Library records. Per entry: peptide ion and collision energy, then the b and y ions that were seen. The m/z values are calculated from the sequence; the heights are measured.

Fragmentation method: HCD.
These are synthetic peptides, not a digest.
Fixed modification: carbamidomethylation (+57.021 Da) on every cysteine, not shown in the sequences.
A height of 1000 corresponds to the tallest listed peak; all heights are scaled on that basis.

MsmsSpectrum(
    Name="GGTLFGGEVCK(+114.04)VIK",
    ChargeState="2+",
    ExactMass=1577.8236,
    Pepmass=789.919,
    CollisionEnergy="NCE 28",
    mz=np.array([147.113, 216.098, 260.197, 329.182, 359.265, 476.250, 533.272, 552.298, 601.403, 625.832, 682.374, 732.898, 761.434, 860.502, 989.545, 1046.566, 1103.588, 1250.656, 1319.641, 1432.725]),
    intensity=np.array([90, 190, 40, 160, 30, 90, 20, 60, 30, 210, 70, 50, 170, 150, 80, 260, 1000, 590, 40, 50]),
    annotation=["y1", "b3", "y2", "b4", "y3", "b5", "b6", "y9 2+", "y4", "y10 2+", "y11 2+", "y12 2+", "y5", "y6", "y7", "y8", "y9", "y10", "b12", "b13"]
)

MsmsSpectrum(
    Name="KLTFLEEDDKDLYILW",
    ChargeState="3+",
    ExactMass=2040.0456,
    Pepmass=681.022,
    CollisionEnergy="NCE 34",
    mz=np.array([205.097, 242.186, 318.181, 343.234, 490.302, 603.386, 667.827, 724.369, 732.429, 805.901, 861.472, 862.443, 976.499, 1091.526, 1219.620, 1334.647]),
    intensity=np.array([1000, 90, 370, 60, 50, 110, 200, 220, 80, 150, 50, 90, 70, 100, 40, 50]),
    annotation=["y1", "b2", "y2", "b3", "b4", "b5", "b11 2+", "b12 2+", "b6", "b13 2+", "b7", "b14 2+", "b8", "b9", "b10", "b11"]
)

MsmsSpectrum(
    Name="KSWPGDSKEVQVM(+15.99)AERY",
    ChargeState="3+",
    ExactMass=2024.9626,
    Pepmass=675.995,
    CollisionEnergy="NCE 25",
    mz=np.array([402.214, 678.335, 812.885, 905.925, 949.441]),
    intensity=np.array([250, 125, 1000, 250, 250]),
    annotation=["b3", "y11 2+", "y14 2+", "y15 2+", "y16 2+"]
)

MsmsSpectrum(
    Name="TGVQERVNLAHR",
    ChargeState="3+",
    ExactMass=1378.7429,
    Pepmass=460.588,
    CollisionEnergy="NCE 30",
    mz=np.array([159.076, 175.119, 258.145, 312.178, 383.215, 433.259, 496.299, 497.781, 561.810, 603.323, 610.342, 611.344, 639.855, 671.347, 709.410, 884.458]),
    intensity=np.array([130, 90, 40, 30, 60, 60, 30, 260, 1000, 20, 40, 390, 670, 10, 20, 10]),
    annotation=["b2", "y1", "b3", "y2", "y3", "y7 2+", "y4", "y8 2+", "y9 2+", "b11 2+", "y5", "y10 2+", "y11 2+", "b6", "y6", "b8"]
)

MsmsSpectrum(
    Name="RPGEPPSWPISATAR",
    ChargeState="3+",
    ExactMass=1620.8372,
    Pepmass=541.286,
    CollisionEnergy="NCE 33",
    mz=np.array([175.119, 254.161, 269.143, 317.669, 347.204, 358.208, 418.241, 440.225, 451.248, 454.225, 502.751, 505.273, 537.278, 618.357, 715.410, 721.363, 901.489, 907.442, 988.521]),
    intensity=np.array([80, 10, 30, 10, 50, 310, 100, 340, 10, 90, 50, 960, 130, 370, 1000, 460, 30, 380, 20]),
    annotation=["y1", "b2", "b5 2+", "b6 2+", "y3", "y7 2+", "y4", "b4", "y8 2+", "b8 2+", "b9 2+", "y5", "b5", "y6", "y7", "b7", "y8", "b8", "y9"]
)

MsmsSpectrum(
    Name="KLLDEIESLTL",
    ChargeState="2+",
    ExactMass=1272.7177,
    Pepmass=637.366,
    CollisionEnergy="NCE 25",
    mz=np.array([132.102, 233.150, 242.186, 346.234, 355.270, 421.237, 433.266, 464.753, 470.297, 521.295, 562.308, 571.819, 599.340, 675.392, 712.424, 841.467, 928.499, 1041.583, 1142.630]),
    intensity=np.array([200, 1000, 20, 30, 40, 20, 20, 90, 40, 40, 30, 580, 50, 10, 110, 160, 270, 660, 170]),
    annotation=["y1", "y2", "b2", "y3", "b3", "b7 2+", "y4", "b8 2+", "b4", "b9 2+", "y5", "b10 2+", "b5", "y6", "b6", "b7", "b8", "b9", "b10"]
)

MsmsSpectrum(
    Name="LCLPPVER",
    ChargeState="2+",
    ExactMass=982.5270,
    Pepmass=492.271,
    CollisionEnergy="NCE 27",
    mz=np.array([175.119, 274.122, 299.171, 355.713, 387.206, 435.729, 500.283, 597.336, 710.420, 870.450]),
    intensity=np.array([20, 540, 130, 10, 100, 30, 70, 1000, 480, 50]),
    annotation=["y1", "b2", "y5 2+", "y6 2+", "b3", "y7 2+", "y4", "y5", "y6", "y7"]
)

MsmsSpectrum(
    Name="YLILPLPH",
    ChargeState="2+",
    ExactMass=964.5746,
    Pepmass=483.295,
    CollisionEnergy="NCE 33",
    mz=np.array([156.077, 232.137, 253.130, 277.155, 345.221, 366.214, 390.239, 463.266, 576.350, 689.434]),
    intensity=np.array([120, 50, 1000, 490, 20, 30, 90, 420, 170, 110]),
    annotation=["y1", "y4 2+", "y2", "b2", "y6 2+", "y3", "b3", "y4", "y5", "y6"]
)